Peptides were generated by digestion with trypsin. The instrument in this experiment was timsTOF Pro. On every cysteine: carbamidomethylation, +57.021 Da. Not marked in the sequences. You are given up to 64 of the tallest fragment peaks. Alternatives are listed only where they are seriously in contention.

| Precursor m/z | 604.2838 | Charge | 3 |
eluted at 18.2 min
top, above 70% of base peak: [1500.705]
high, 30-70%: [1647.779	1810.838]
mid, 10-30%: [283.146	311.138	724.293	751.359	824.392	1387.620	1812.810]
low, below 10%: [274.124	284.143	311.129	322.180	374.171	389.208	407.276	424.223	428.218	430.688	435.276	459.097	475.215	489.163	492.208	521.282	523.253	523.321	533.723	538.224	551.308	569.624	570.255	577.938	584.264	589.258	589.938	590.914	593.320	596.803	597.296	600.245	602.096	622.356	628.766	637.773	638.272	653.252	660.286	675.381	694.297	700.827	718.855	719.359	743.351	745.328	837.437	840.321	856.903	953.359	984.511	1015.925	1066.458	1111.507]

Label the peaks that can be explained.
a(2) (283.146); b(2) (311.138); y(3)-NH3 (374.171); b(3) (424.223); y(9)++ (533.723); y(4) (538.224); y(5)-CH4SO (589.258); y(11)-H2O++ (628.766); y(11)++ (637.773); y(11)++ 13C (638.272); y(5) (653.252); y(6) (724.293); y(14)++ (824.392); y(8) (953.359); y(9) (1066.458); y(12) (1387.620); y(13) (1500.705); y(14) (1647.779); p (1810.838)

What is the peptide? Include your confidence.
YFILAHLNDADM[+15.9949]DTR (very high)

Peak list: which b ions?
b2 and b3.

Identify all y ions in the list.
y4, y5, y6, y8, y9, y11, y12, y13 and y14.

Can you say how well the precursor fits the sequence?
The error is -3.3 ppm, given a calculated m/z of 604.2858.

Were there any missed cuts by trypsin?
There are none.